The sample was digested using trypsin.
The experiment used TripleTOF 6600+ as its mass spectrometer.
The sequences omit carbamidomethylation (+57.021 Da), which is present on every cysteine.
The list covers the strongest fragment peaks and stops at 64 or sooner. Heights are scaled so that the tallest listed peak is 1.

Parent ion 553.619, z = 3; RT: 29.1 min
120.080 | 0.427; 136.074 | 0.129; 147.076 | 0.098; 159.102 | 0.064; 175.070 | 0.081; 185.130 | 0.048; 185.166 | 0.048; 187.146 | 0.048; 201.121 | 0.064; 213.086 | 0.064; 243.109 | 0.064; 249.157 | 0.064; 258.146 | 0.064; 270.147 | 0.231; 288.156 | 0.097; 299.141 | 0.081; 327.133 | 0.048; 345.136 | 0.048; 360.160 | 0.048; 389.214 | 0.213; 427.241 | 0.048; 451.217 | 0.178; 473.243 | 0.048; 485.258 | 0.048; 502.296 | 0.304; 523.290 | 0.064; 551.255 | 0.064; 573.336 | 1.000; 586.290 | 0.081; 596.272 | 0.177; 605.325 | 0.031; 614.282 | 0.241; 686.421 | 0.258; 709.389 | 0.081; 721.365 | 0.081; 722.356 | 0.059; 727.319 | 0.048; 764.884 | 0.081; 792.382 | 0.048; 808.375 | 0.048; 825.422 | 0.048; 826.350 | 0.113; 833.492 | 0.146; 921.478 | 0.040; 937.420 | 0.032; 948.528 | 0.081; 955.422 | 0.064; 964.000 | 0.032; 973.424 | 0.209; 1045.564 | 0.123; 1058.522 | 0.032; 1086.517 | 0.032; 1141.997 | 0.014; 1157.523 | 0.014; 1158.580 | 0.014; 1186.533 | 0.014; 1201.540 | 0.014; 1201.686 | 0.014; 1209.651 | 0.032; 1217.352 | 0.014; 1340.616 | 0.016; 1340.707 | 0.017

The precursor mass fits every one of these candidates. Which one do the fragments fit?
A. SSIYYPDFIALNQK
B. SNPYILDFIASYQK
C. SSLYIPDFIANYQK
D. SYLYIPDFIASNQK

A, i.e. SSIYYPDFIALNQK. Matched fragment ions of the b and y series: 15 for A, 2 for B, 3 for C and 1 for D.

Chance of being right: 0.99
Marked peaks: imm F 120.08, imm Y 136.07, a2 147.08, b2 175.07, int. IA 185.13, int. PD 213.09, int. NQ 243.11, y2-NH3 258.15, b3-H2O 270.15, b3 288.16, int. YY-CO 299.14, int. YY 327.13, y3 389.21, b4 451.22, int. PDFI 473.24, y4 502.30, y9 2+ 523.29, y5 573.34, a5 586.29, b5-H2O 596.27, b5 614.28, y6 686.42, b7 826.35, y7 833.49, y8 948.53, b8-H2O 955.42, b8 973.42, y9 1045.56, a9 1058.52, b9 1086.52